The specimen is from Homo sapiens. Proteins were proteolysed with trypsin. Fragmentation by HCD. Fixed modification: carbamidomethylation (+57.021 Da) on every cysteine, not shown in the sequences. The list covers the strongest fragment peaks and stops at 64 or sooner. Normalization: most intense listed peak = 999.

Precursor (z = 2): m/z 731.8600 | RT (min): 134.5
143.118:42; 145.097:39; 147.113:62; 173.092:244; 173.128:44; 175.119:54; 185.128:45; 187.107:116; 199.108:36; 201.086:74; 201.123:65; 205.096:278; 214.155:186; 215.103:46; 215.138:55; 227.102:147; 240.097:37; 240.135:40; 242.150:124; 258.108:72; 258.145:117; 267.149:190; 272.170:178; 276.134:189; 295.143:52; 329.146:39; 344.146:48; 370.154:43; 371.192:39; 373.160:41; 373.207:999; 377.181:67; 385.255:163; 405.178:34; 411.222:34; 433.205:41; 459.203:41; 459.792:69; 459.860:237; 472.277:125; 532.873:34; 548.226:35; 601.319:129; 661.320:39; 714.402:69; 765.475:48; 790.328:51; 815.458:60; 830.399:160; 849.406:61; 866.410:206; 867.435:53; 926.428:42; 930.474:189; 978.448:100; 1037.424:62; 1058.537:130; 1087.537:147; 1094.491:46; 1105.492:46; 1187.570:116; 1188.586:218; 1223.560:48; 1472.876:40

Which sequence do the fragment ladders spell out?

The uncharged mass of the precursor at m/z 731.8600 (2+) is 1461.705 Da.

The y series goes from the C-terminus, and its starting value is water plus a proton (19.018):
y1 147.113: +128.095 = K
y3 373.207: +226.094 = a gap that fits E + P (order open)
y4 472.277: +99.070 = V
y5 601.319: +129.042 = E
y6 714.402: +113.083 = L/I
y7 815.458: +101.056 = T
y8 930.474: +115.016 = D
y9 1058.537: +128.063 = Q
From the last y ion to the whole peptide (MH+): 404.18 = a gap (residues unknown)

b ions read from the N-terminal end; the starting point is a proton (1.007):
b2 205.096: +204.089 = a gap that fits F + G (order open)
b3 276.134: +71.038 = A
b4 405.178: +129.044 = a gap consistent with E
b? 1187.570: +782.392 = a gap (residues unknown)
Delta mass, final b ion to full peptide (MH+ minus water): 257.13 = a gap that fits A + W, or E + K, or R + T (order open)

Across the two ladders, b 1187.570 to the complement of y 373.207: 97.06 = P
Across the two ladders, b 1187.570 to the complement of y 147.113: 129.04 = E

Together the steps give [204.089]A[129.044]QDTLEVPEK, with each open stretch written as its mass. Any L could be I.

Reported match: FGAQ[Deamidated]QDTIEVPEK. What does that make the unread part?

FG accounts for the 204.089 gap (calc. 204.090).
Q[Deamidated] accounts for the 129.044 gap (calc. 129.043).
Peptide mass: 1461.699 Da (calculated).

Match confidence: confident, 98%
Explained peaks: y1 at 147.113 | b2 at 205.096 | internal GAQ[Deamidated] at 258.108 | y2-H2O at 258.145 | b3 at 276.134 | internal AQ[Deamidated]Q at 329.146 | y3 at 373.207 | a4 at 377.181 | b4 at 405.178 | y4 at 472.277 | y5 at 601.319 | y6 at 714.402 | y7 at 815.458 | y8 at 930.474 | y9 at 1058.537 | b11 at 1187.570